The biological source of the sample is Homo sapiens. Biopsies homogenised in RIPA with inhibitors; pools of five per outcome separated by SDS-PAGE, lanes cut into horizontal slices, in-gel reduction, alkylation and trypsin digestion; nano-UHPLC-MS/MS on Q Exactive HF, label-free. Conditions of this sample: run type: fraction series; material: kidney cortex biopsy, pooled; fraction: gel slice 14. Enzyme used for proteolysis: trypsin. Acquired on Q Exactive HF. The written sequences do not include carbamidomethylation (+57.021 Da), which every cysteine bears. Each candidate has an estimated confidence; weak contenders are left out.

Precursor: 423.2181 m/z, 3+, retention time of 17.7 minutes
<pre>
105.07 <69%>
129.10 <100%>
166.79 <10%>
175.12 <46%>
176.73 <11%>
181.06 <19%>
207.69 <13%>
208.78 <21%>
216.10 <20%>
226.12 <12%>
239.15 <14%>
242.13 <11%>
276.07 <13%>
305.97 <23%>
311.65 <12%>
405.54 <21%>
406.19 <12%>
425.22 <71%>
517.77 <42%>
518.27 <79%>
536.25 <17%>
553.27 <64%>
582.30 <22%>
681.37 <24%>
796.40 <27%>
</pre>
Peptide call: SQQKDKQSYR 0.99
PTMs: none; Molecular formula: C52H86N18O19; Theoretical neutral mass: 1266.6317 Da; Share of listed intensity explained: 53%; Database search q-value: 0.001; Source protein: Bifunctional phosphoribosylaminoimidazole carboxylase/phosphoribosylaminoimidazole succinocarboxamide synthetase (PAICS, P22234); Organism: Homo sapiens; Observed mass: 1266.632 Da; Order not shown by the fragments: S1-Q2, Q3-K4, S8-Y9
Marked peaks: [(175.12, "y1"), (425.22, "y3"), (553.27, "y4"), (681.37, "y5"), (796.40, "y6"), (216.10, "b2"), (536.25, "y4-NH3"), (517.77, "y8-H2O^2"), (518.27, "y8-NH3^2"), (582.30, "y9-NH3^2")]